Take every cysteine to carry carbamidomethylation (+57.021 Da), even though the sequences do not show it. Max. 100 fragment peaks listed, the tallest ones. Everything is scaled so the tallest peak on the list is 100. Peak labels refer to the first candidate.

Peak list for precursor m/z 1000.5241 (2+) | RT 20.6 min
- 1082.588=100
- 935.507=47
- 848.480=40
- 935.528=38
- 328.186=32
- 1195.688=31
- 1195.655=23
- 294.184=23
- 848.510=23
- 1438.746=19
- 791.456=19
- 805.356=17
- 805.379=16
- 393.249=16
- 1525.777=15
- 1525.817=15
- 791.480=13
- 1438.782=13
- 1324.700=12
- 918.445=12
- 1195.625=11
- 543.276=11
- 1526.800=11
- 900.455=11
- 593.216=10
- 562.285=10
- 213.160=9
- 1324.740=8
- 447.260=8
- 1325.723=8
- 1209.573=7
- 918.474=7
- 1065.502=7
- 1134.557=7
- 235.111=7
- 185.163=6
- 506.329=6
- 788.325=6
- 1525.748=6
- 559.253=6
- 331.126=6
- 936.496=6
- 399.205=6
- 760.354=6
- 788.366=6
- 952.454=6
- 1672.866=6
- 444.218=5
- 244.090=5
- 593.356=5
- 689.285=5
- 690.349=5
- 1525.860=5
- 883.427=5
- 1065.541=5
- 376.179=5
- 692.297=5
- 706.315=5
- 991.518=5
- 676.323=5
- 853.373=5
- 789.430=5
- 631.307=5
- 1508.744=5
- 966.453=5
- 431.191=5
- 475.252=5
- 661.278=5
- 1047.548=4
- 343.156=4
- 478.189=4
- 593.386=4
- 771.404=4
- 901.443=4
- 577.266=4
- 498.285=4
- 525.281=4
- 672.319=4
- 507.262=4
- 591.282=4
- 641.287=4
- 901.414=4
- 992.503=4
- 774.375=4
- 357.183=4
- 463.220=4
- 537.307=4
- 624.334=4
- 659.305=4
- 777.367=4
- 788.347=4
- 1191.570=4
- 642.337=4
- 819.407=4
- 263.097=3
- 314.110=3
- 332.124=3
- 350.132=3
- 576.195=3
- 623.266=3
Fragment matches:
294.184: y2 +FK
393.249: y3 +V
506.329: y4 +L
593.356: y5 +S
791.456: y7 +PT
848.480: y8 +G
935.528: y9 +S
1082.588: y10 +F
1195.688: y11 +L
1324.700: y12 +E
1438.746: y13 +N
1525.777: y14 +S
1672.866: y15 +F
213.160: b2 +VI
328.186: b3 +D
475.252: b4 +F
562.285: b5 +S
676.323: b6 +N
805.379: b7 +E
918.445: b8 +L
1065.541: b9 +F
1209.573: b11 +SG
1508.744: y14-NH3
659.305: b6-NH3
788.347: b7-NH3
900.455: b8-H2O
901.443: b8-NH3
1134.557: b10-H2O
1191.570: b11-H2O
185.163: a2
447.260: a4
991.518: p-H2O^2+
244.090: internal NE
331.126: internal SNE
332.124: internal DFS-H2O
350.132: internal DFS
463.220: internal IDFS
478.189: internal FSNE
Best hit: VIDFSNELFSGPTSLVFK (high, 99%)
Formula: C94H142N20O28 | Monoisotopic mass: 1999.0302 Da | Mass error: +1.7 ppm | Matched intensity: 54% | Neutral mass: 1999.034 Da | Residues the ladder does not order: V1-I2, P12-T13, F17-K18

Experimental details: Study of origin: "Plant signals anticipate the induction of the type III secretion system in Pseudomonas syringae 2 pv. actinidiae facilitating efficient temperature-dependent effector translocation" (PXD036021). Organism(s): Pseudomonas syringae. Proteins were subjected to digestion with trypsin. Data acquired on TripleTOF 5600.